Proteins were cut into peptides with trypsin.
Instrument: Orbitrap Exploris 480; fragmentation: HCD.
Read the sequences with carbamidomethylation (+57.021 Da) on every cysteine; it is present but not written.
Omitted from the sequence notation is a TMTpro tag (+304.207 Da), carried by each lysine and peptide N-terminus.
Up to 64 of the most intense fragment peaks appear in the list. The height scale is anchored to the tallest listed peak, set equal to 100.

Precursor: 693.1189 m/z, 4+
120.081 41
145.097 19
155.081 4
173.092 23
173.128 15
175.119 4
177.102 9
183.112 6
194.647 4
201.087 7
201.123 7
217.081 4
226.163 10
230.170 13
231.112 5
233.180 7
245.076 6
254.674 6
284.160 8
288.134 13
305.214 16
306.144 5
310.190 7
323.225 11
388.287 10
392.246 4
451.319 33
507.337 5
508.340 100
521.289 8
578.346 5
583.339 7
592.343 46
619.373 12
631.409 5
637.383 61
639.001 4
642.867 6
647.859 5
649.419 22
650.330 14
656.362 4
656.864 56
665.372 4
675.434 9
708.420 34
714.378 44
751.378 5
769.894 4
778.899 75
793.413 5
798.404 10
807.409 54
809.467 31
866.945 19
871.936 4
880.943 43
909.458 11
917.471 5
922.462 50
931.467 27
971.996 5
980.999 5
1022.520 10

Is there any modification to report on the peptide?
Yes; deamidation on N7.

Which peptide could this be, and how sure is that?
{"SEETKEN(+0.98)EGFTVTAEGK": "98%"}

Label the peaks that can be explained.
508.340 is y2, 778.899 is b8++, 637.383 is y3, 656.864 is b6++, 807.409 is b9++, 922.462 is b11-H2O++, 592.343 is b5++, 714.378 is b7++, 880.943 is b10++, 120.081 is immonium F, 708.420 is y4, 451.319 is y1, 809.467 is y5, 931.467 is b11++, 173.092 is internal-TA, 145.097 is internal-TA-CO, 305.214 is cleaved tag, 173.128 is internal-TV-CO, 650.330 is b3, 288.134 is internal-GFT-H2O, 619.373 is y3-H2O, 226.163 is y1++, 1022.520 is b13-H2O++, 798.404 is b9-H2O++, 521.289 is b2, 310.190 is y3-H2O++, 583.339 is b5-H2O++, 201.087 is internal-AE, 201.123 is internal-TV, 245.076 is internal-EN(+0.98), 254.674 is y2++, 183.112 is internal-TV-H2O, 647.859 is b6-H2O++, 751.378 is b4, 793.413 is y16+++, 980.999 is b12++, 306.144 is internal-GFT, 971.996 is b12-H2O++, 392.246 is b1, 155.081 is internal-TA-H2O, 871.936 is b10-H2O++, 769.894 is b8-H2O++, 217.081 is internal-EN(+0.98)-CO